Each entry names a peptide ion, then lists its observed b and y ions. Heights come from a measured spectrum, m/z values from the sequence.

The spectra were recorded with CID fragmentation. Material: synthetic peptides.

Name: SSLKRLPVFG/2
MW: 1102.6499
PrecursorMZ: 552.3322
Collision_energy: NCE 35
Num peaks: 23
175.071 6 b2
223.108 28 y2
286.679 1 b5^2
288.155 3 b3
322.176 3 y3
343.221 3 b6^2
344.711 5 y6^2
391.748 4 b7^2
408.758 9 y7^2
416.250 1 b4
419.229 27 y4
441.282 89 b8^2
465.300 35 y8^2
508.816 28 y9^2
514.816 100 b9^2
532.313 19 y5
572.352 24 b5
685.436 55 b6
688.414 39 y6
782.488 6 b7
816.509 30 y7
881.557 50 b8
929.593 9 y8

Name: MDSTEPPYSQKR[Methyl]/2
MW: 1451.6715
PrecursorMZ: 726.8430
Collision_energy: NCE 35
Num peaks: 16
247.075 2 b2
334.107 2 b3
396.722 5 y6^2
435.154 2 b4
445.288 39 y3
532.320 3 y4
560.293 2 y9^2
564.197 8 b5
603.809 39 y10^2
661.250 5 b6
695.383 7 y5
792.436 7 y6
889.489 100 y7
921.366 2 b8
1018.532 7 y8
1119.579 1 y9

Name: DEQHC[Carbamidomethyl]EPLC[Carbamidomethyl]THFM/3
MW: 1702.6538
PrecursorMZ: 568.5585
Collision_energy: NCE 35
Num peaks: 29
217.596 5 y3^2
245.077 9 b2
268.120 2 y4^2
297.127 5 y2
348.136 11 y5^2
373.135 3 b3
400.137 34 b6^2
404.678 1 y6^2
434.186 5 y3
448.664 63 b7^2
453.204 71 y7^2
505.206 90 b8^2
510.194 8 b4
517.725 2 y8^2
535.233 25 y4
585.221 30 b9^2
597.741 2 y9^2
635.745 3 b10^2
666.270 11 y10^2
670.225 4 b5
695.264 100 y5
704.274 7 b11^2
730.299 29 y11^2
777.809 23 b12^2
799.268 53 b6
808.348 13 y6
896.320 2 b7
905.401 35 y7
1009.404 6 b8

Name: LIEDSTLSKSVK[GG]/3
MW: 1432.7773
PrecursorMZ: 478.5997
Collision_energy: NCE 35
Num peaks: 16
227.175 14 b2
261.156 10 y1
331.695 2 y5^2
356.218 1 b3
360.224 2 y2
388.237 2 y6^2
447.256 2 y3
537.787 2 b10^2
539.791 5 y9^2
575.351 5 y4
587.322 2 b11^2
604.312 100 y10^2
659.325 2 b6
660.854 14 y11^2
662.383 9 y5
775.467 2 y6

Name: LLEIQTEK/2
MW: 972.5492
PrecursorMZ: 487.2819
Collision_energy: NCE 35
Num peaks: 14
227.175 31 b2
276.155 1 y2
356.218 12 b3
374.198 5 y6^2
377.203 5 y3
430.740 6 y7^2
469.302 10 b4
505.262 9 y4
597.361 2 b5
618.346 24 y5
698.408 1 b6
747.388 100 y6
827.451 2 b7
860.472 6 y7

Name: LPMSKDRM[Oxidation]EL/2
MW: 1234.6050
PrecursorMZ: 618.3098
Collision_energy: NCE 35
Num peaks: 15
211.144 5 b2
342.185 2 b3
429.217 7 b4
447.721 9 y7^2
488.241 2 b8^2
513.241 30 y8^2
552.762 40 b9^2
557.312 7 b5
561.768 100 y9^2
564.281 21 y4
672.339 9 b6
679.308 21 y5
807.403 9 y6
894.435 28 y7
1025.475 12 y8

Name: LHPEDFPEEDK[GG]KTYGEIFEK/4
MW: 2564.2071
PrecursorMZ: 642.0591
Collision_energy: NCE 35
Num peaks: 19
251.150 9 b2
418.701 1 b7^2
452.910 2 y10^3
592.273 4 b5
609.632 7 y14^3
615.288 1 b14^3
658.655 11 y15^3
678.862 4 y10^2
722.372 2 y6
736.375 3 y11^2
739.341 6 b6
740.011 3 y17^3
772.362 100 y18^3
800.896 2 y12^2
865.418 2 y13^2
885.435 1 y7
913.944 6 y14^2
987.478 1 y15^2
1044.992 3 y16^2

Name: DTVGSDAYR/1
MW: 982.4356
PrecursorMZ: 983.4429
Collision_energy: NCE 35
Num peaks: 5
409.219 20 y3
524.246 2 y4
668.300 2 y6
767.368 3 y7
868.416 100 y8

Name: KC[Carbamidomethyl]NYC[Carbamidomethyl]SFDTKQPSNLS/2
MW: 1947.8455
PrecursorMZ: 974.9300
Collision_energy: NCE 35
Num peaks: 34
403.176 1 b3
420.209 1 y4
437.735 5 y8^2
495.249 1 y9^2
517.262 52 y5
538.202 1 b8^2
566.239 4 b4
612.299 1 y11^2
645.320 11 y6
652.774 2 b10^2
716.803 6 b11^2
726.270 10 b5
765.329 4 b12^2
773.415 15 y7
808.845 8 b13^2
813.302 6 b6
830.867 3 y14^2
865.867 22 b14^2
874.463 74 y8
910.883 8 y15^2
922.409 90 b15^2
960.370 17 b7
989.490 9 y9
1075.397 100 b8
1136.558 9 y10
1176.445 21 b9
1223.590 14 y11
1304.540 52 b10
1383.621 11 y12
1432.598 74 b11
1546.684 6 y13
1616.683 1 b13
1660.727 6 y14
1820.758 3 y15

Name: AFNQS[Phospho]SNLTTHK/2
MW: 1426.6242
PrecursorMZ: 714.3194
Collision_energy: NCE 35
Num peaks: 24
219.113 6 b2
284.172 25 y2
333.156 11 b3
357.201 3 y6^2
385.219 35 y3
400.717 3 y7^2
461.214 14 b4
484.216 4 y8^2
486.267 75 y4
548.245 14 y9^2
599.351 35 y5
605.267 100 y10^2
628.213 5 b5
641.267 15 b11^2
678.801 37 y11^2
800.426 54 y7
829.288 4 b7
942.372 16 b8
967.424 31 y8
1043.419 6 b9
1095.483 8 y9
1144.467 2 b10
1209.526 6 y10
1281.526 10 b11

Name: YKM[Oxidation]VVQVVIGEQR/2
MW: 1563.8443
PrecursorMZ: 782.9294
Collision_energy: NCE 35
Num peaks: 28
292.166 8 b2
303.178 13 y2
383.202 5 b6^2
432.220 4 y3
432.736 3 b7^2
439.201 6 b3
464.764 3 y8^2
482.270 3 b8^2
489.242 32 y4
514.298 4 y9^2
538.269 11 b4
567.323 4 b10^2
602.326 22 y5
631.844 4 b11^2
637.338 24 b5
701.394 32 y6
765.396 100 b6
800.462 18 y7
864.465 10 b7
928.521 35 y8
963.533 10 b8
1027.589 37 y9
1076.617 16 b9
1126.658 18 y10
1133.639 6 b10
1262.681 6 b11
1273.693 19 y11
1390.740 4 b12

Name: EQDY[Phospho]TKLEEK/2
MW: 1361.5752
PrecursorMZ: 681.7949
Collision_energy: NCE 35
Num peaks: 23
258.108 59 b2
276.155 100 y2
323.692 3 y5^2
373.135 6 b3
374.216 1 y6^2
405.198 44 y3
479.700 3 b7^2
495.731 53 y7^2
518.282 55 y4
544.221 16 b8^2
553.244 64 y8^2
608.742 60 b9^2
616.165 20 b4
617.274 30 y9^2
646.377 50 y5
717.213 3 b5
747.425 75 y6
845.308 12 b6
958.392 13 b7
990.454 49 y7
1087.434 83 b8
1105.481 97 y8
1216.477 37 b9

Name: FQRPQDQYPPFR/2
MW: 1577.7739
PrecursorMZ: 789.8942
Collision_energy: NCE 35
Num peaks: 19
276.134 2 b2
419.240 2 y3
432.235 8 b3
516.293 18 y4
529.288 2 b4
574.280 1 y9^2
629.304 1 b10^2
652.331 2 y10^2
657.347 4 b5
679.356 5 y5
702.838 2 b11^2
716.360 2 y11^2
772.374 100 b6
807.415 53 y6
900.432 5 b7
922.442 4 y7
1063.496 19 b8
1147.553 29 y9
1404.670 4 b11

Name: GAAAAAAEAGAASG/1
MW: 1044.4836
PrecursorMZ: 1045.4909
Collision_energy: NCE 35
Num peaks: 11
413.214 1 b6
484.251 2 b7
562.247 1 y7
613.294 10 b8
633.284 2 y8
684.331 18 b9
704.321 2 y9
741.353 20 b10
812.390 66 b11
883.427 100 b12
970.459 84 b13